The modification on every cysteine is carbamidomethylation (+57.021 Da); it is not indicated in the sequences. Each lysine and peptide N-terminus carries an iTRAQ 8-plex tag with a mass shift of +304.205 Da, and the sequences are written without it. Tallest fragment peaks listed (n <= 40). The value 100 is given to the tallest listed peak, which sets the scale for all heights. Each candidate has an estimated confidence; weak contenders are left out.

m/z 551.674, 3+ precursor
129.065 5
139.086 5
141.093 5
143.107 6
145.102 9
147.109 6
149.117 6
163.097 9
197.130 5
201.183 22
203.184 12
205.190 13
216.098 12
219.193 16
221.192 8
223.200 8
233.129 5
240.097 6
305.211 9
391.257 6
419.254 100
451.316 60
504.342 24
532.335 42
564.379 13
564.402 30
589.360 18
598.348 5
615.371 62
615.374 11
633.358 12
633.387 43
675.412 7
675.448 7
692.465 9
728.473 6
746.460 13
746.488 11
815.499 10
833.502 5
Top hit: NLTLSQQLK
Est. probability: 99%
PTMs: only the fixed ones | Calculated monoisotopic mass: 1652.0082 Da | Source protein: Phosphoglucomutase 2 (PGM2, A0ABI7YVM4) | Observed mass: 1652.000 Da | Residues whose order the peaks leave open: none
Ions assigned: int. SQ = 216.098, intact tag = 305.211, a1 = 391.257, b1 = 419.254, y1 = 451.316, a2 = 504.342, b2 = 532.335, y2 = 564.402, b3-H2O = 615.374, b3 = 633.387, y3 = 692.465, b4 = 746.460, b5-H2O = 815.499, b5 = 833.502

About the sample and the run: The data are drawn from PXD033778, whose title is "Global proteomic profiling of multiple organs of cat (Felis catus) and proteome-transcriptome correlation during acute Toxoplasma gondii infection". Organism of origin: Felis catus. The peptides result from digestion with trypsin. Which instrument? TripleTOF 5600.